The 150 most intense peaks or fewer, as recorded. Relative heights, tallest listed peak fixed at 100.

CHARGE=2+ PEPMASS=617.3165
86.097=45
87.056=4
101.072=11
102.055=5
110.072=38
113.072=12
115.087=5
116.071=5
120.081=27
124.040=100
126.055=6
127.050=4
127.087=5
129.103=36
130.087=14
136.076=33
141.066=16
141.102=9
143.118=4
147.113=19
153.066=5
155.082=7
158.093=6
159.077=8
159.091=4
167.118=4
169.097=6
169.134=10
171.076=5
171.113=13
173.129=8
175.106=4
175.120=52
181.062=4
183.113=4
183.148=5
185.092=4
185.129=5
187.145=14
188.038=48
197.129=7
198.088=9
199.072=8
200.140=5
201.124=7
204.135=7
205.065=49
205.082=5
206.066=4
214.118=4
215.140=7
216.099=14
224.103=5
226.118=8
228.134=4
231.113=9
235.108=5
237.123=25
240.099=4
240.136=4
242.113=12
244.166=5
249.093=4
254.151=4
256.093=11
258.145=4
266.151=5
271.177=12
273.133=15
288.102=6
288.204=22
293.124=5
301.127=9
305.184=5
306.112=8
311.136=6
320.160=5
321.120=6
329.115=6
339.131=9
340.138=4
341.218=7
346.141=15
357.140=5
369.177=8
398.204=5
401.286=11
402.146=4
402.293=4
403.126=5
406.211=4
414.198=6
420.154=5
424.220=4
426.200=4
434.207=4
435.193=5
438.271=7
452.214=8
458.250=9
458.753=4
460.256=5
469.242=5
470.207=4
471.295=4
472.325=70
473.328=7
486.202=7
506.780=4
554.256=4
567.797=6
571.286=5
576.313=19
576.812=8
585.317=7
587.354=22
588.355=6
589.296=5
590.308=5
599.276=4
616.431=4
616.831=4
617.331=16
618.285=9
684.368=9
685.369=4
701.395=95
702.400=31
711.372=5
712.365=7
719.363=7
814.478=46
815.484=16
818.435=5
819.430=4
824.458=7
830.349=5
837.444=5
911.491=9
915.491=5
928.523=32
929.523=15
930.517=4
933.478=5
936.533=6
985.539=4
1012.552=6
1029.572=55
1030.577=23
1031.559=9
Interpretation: no confident match

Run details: Digest: trypsin. Fragmentation was carried out by HCD, with Q Exactive HF as the instrument.